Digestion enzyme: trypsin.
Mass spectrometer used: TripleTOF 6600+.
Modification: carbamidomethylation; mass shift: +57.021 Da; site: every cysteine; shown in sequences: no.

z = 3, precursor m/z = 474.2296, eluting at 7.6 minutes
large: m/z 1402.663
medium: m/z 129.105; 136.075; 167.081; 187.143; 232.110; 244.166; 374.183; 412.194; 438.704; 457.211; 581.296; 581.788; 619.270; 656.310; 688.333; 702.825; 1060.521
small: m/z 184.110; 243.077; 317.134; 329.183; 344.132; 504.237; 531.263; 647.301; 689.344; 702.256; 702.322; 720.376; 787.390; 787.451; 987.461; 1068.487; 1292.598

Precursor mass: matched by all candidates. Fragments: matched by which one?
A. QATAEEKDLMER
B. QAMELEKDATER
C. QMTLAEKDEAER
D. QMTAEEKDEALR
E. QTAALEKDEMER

C.

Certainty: 99%
Peak annotations:
504.237	y4
619.270	y5
374.183	y6^2
438.704	y7^2
1060.521	y9
581.296	y10^2
1292.598	y11
243.077	b2-NH3
344.132	b3-NH3
457.211	b4-NH3
656.310	b6-H2O
232.110	a2